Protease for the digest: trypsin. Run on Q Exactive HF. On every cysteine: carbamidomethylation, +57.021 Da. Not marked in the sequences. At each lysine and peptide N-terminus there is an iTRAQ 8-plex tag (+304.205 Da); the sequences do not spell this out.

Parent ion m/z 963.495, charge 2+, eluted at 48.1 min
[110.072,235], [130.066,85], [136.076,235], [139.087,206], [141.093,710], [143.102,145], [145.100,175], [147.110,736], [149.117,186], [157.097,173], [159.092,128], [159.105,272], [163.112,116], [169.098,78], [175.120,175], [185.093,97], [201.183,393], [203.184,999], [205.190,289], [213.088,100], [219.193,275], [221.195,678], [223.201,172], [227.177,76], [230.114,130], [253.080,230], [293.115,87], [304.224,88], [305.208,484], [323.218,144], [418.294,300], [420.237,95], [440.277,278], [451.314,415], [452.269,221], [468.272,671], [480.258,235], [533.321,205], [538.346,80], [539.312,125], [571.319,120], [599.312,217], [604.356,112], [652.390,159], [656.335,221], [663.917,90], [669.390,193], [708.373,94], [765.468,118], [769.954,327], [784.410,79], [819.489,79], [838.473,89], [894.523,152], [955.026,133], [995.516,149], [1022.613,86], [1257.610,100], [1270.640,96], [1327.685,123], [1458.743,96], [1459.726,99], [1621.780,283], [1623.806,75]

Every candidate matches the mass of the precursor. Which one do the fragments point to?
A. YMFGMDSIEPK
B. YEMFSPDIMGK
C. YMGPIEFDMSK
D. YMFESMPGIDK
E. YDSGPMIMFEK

Which one? C, YMGPIEFDMSK. Matching the b and y ions to the spectrum gives 5 for A, 3 for B, 11 for C, 5 for D and 3 for E.

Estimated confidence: confident
Marked peaks:
  451.314 y1
  538.346 y2
  669.390 y3
  784.410 y4
  1327.685 y9
  1458.743 y10
  468.272 b1
  599.312 b2
  656.335 b3
  995.516 b6
  1257.610 b8
  440.277 a1
  571.319 a2
  136.076 Y immonium